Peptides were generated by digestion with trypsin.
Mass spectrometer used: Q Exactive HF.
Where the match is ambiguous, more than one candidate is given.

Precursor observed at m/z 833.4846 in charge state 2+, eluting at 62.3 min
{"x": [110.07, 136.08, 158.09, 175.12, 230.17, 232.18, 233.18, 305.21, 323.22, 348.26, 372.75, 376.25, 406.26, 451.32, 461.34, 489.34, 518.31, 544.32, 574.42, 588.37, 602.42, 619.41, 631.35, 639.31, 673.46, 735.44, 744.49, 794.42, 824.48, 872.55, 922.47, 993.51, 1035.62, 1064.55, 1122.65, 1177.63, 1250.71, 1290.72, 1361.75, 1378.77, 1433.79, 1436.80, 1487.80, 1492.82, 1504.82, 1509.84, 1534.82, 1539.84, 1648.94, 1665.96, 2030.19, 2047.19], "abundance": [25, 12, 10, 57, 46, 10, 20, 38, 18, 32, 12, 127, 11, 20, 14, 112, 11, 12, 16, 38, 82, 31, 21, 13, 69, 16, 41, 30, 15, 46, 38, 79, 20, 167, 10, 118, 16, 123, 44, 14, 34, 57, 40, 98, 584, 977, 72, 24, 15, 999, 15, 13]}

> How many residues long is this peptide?
It has 13 residues.

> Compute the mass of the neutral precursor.
A neutral mass of 1664.955 Da follows from (m/z − 1.00728) × 2.

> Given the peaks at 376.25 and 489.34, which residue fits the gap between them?
The residue matching the gap of 113.09 is leucine or isoleucine (L/I), residue mass 113.08.

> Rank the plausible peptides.
[+304.2071]-ALIAAQYSGAQIR, 99%

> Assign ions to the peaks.
imm. Y 136.08
y1-NH3 158.09
y1 175.12
whole tag 305.21
a1 348.26
b1 376.25
a2 461.34
b2 489.34
y5 544.32
a3 574.42
b3 602.42
y6 631.35
b4 673.46
b5 744.49
y7 794.42
precursor-H2O 2+ 824.48
b6 872.55
y8 922.47
y9 993.51
b7 1035.62
y10 1064.55
b8 1122.65
y11 1177.63
b10 1250.71
y12 1290.72
b11 1378.77
precursor 1665.96

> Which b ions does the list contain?
b1, b2, b3, b4, b5, b6, b7, b8, b10 and b11.